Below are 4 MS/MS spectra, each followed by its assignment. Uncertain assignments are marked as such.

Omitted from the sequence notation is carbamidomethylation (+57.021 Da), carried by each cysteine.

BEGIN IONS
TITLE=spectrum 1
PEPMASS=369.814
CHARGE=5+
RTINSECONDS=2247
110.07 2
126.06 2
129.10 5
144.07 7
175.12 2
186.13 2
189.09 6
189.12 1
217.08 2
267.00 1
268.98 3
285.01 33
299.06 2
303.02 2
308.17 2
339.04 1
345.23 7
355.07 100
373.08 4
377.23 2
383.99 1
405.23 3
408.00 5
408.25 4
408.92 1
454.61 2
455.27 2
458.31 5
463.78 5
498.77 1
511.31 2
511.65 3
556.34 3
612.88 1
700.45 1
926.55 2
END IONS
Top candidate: DTPGLHIGKPENKLGLR (near certain)
Molecular formula: C81H137N25O24 | Source protein: Short/branched chain specific acyl-CoA dehydrogenase, mitochondrial (ACADSB, P45954) | Taxon: Homo sapiens
Assigned peaks:
175.12,y_1
345.23,y_3
458.31,y_4
700.45,y_6
926.55,y_8
463.78,y_8^2
556.34,y_10^2
612.88,y_11^2
408.92,y_11^3
454.61,y_12^3
511.31,y_14^3
217.08,b_2
189.09,a_2
110.07,H immonium
511.65,y_14^3 iso1

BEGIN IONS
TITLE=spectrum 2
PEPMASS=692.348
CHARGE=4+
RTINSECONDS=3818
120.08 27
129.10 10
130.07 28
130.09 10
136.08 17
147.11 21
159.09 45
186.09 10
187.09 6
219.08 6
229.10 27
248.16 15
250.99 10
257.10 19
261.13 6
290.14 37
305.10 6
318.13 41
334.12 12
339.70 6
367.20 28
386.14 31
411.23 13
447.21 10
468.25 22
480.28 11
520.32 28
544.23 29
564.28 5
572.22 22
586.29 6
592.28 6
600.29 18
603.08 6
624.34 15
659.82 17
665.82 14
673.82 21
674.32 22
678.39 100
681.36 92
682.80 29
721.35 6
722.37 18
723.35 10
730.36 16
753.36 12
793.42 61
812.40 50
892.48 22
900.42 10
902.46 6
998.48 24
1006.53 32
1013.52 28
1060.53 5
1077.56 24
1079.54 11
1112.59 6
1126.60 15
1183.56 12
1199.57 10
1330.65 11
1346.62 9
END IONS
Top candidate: MWISSAEHAGLFLVM(+15.99)ANVDPTIGYK (likely) / M(+15.99)WISSAEHAGLFLVMANVDPTIGYK (long shot)
These differ only in where the modification sits.
Source protein: Short/branched chain specific acyl-CoA dehydrogenase, mitochondrial (ACADSB, P45954) | Taxon: Homo sapiens
Assigned peaks, taking the likeliest candidate:
147.11,y_1
367.20,y_3
480.28,y_4
678.39,y_6
339.70,y_6^2
793.42,y_7
892.48,y_8
1006.53,y_9
1077.56,y_10
318.13,b_2
1183.56,b_11
592.28,b_11^2
1330.65,b_12
665.82,b_12^2
722.37,b_13^2
129.10,y_1-H2O
130.09,y_1-NH3
1060.53,y_10-NH3
290.14,a_2
186.09,int AN
219.08,int M(+15.99)A
120.08,F immonium
136.08,Y immonium
159.09,W immonium

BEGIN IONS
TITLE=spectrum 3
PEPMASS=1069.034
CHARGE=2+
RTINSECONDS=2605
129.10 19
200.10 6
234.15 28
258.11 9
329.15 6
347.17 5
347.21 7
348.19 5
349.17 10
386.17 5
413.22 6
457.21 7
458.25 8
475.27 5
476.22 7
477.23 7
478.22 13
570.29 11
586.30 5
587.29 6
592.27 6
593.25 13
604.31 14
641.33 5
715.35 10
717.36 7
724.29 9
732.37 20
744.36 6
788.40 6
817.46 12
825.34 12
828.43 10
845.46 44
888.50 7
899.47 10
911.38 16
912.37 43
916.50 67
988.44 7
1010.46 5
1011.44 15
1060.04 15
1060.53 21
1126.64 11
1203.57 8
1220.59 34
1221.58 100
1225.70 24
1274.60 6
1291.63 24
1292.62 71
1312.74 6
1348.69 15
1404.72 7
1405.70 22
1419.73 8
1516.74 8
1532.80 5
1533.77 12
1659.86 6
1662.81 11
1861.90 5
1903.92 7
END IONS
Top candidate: KFAQEQIAPLVSTMDEN(+0.98)SK (near certain)
Molecular formula: C92H149N23O33S | Source protein: Short/branched chain specific acyl-CoA dehydrogenase, mitochondrial (ACADSB, P45954) | Taxon: Homo sapiens
Assigned peaks:
234.15,y_2
349.17,y_3
478.22,y_4
593.25,y_5
724.29,y_6
825.34,y_7
912.37,y_8
1011.44,y_9
1221.58,y_11
1292.62,y_12
1405.70,y_13
1533.77,y_14
1662.81,y_15
1861.90,y_17
347.21,b_3
475.27,b_4
604.31,b_5
732.37,b_6
845.46,b_7
916.50,b_8
1126.64,b_10
1225.70,b_11
1312.74,b_12
1659.86,b_15
1903.92,b_17
129.10,y_1-H2O
1203.57,y_11-H2O
1274.60,y_12-H2O
1516.74,y_14-NH3
458.25,b_4-NH3
586.30,b_5-H2O
587.29,b_5-NH3
715.35,b_6-NH3
828.43,b_7-NH3
899.47,b_8-NH3
817.46,a_7
888.50,a_8
1060.04,p-H2O^2
1060.53,p-NH3^2
200.10,int AQ
258.11,int QE
329.15,int AQE
347.17,int FAQ
386.17,int QEQ
457.21,int AQEQ
476.22,int FAQE

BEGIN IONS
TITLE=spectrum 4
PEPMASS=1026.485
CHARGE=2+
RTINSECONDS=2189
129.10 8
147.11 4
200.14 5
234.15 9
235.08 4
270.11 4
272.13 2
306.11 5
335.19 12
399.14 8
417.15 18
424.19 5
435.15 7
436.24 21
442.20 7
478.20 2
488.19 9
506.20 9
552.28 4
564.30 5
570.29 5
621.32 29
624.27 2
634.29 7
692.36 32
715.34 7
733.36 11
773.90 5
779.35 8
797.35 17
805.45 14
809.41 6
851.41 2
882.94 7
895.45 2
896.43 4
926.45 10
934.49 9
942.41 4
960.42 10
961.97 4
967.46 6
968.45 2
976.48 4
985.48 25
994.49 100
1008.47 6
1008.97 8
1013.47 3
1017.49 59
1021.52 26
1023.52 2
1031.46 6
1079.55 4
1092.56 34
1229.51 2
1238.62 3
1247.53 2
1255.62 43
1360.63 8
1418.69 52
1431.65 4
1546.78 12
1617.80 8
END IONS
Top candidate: EASM(+15.99)AKYYASEIAGQTTSK (near certain)
Molecular formula: C87H138N22O33S | Source protein: Short/branched chain specific acyl-CoA dehydrogenase, mitochondrial (ACADSB, P45954) | Taxon: Homo sapiens
Assigned peaks:
147.11,y_1
234.15,y_2
335.19,y_3
436.24,y_4
564.30,y_5
621.32,y_6
692.36,y_7
805.45,y_8
934.49,y_9
1021.52,y_10
1092.56,y_11
1255.62,y_12
1418.69,y_13
1546.78,y_14
773.90,y_14^2
1617.80,y_15
809.41,y_15^2
882.94,y_16^2
926.45,y_17^2
961.97,y_18^2
435.15,b_4
506.20,b_5
634.29,b_6
797.35,b_7
960.42,b_8
1031.46,b_9
1247.53,b_11
624.27,b_11^2
1360.63,b_12
1431.65,b_13
129.10,y_1-H2O
270.11,b_3-H2O
417.15,b_4-H2O
442.20,b_5-CH4SO
488.19,b_5-H2O
570.29,b_6-CH4SO
733.36,b_7-CH4SO
779.35,b_7-H2O
896.43,b_8-CH4SO
942.41,b_8-H2O
967.46,b_9-CH4SO
1229.51,b_11-H2O
478.20,a_5
994.49,p-CH4SO^2
1017.49,p-H2O^2
200.14,int AK
235.08,int SM(+15.99)
306.11,int ASM(+15.99)

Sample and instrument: The sample comes from Homo sapiens. The digest was prepared with trypsin. Fragmented using HCD.